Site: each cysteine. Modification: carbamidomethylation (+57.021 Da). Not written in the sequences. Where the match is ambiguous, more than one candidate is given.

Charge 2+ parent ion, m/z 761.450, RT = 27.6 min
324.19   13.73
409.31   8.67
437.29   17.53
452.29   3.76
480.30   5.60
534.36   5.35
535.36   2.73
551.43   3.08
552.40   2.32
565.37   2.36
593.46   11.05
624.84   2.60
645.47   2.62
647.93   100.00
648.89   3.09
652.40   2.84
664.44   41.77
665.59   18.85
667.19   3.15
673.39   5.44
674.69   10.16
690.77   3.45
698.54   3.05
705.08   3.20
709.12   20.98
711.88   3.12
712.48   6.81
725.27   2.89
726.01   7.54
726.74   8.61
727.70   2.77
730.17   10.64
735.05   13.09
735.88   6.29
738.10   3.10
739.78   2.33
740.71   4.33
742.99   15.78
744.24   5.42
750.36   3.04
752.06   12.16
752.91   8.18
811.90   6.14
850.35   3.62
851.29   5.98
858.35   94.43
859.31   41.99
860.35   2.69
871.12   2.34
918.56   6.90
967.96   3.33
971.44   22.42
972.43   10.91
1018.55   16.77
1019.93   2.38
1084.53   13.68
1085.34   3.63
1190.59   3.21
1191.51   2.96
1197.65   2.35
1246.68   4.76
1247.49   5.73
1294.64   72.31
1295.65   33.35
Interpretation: VKPLLIPGGEIEEK (prob. 99%)
Modifications: none; Calculated mass: 1520.8814 Da; Bond coverage: 7 of 13; Measured neutral mass: 1520.885 Da
Peak identities:
y12^2	647.93
y8	858.35
y12	1294.64
y8 isotope	859.31
b6	664.44
y12 isotope	1295.65
y9	971.44
b6 isotope	665.59
y10	1084.53
y9 isotope	972.43
y7-NH3	744.24
b5-NH3	534.36
b12	1246.68
y10 isotope	1085.34
y13^2	711.88
b5	551.43
y11	1197.65

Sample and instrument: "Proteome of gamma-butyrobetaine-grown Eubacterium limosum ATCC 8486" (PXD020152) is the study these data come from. The sample is from Eubacterium limosum. Sample conditions: strain: ATCC 8486; genome: CP019962.1; material: cells; treatment: gamma-butyrobetaine as growth substrate; dose: 50 mM; medium: defined anaerobic low salt medium. Enzyme used for proteolysis: trypsin. The measurements were made on Orbitrap Fusion. MS2 resolution: low (0.5 m/z tolerance).